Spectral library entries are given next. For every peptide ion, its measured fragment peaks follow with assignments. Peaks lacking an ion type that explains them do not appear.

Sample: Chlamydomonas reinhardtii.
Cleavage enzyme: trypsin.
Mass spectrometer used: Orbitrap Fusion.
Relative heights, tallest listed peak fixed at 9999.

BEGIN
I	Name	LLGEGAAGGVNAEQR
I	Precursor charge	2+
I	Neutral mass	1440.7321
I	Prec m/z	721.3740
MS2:
(101.072,197) (imm Q)
(159.076,196) (internal GE-28)
(175.119,1102) (y1)
(187.071,1003) (internal GE)
(199.180,5322) (a2)
(227.175,2510) (b2)
(244.092,1129) (internal GEG)
(258.108,270) (internal EQ)
(284.197,1647) (b3)
(300.154,652) (internal LGE)
(303.178,1816) (y2)
(315.131,655) (internal NAE)
(432.219,636) (y3)
(503.256,788) (y4)
(523.287,305) (b6-18)
(617.298,2013) (y5)
(712.366,326) (p-18^2)
(716.365,939) (y6)
(773.390,2406) (y7)
(830.408,9999) (y8)
(884.427,227) (y9-17)
(901.446,8207) (y9)
(972.485,1979) (y10)
(1029.505,6074) (y11)
(1158.537,958) (y12)
(1197.551,231) (y13-18)
(1215.570,6127) (y13)
END
P(correct): 99%

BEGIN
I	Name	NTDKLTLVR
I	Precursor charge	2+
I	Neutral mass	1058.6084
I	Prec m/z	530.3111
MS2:
(216.098,3586) (b2)
(473.289,3431) (y8^2)
(488.319,8922) (y4)
(521.306,5366) (p-18^2)
(521.799,7806) (p-17^2)
(601.403,9999) (y5)
(729.497,4937) (y6)
(844.526,7886) (y7)
END
P(correct): 99%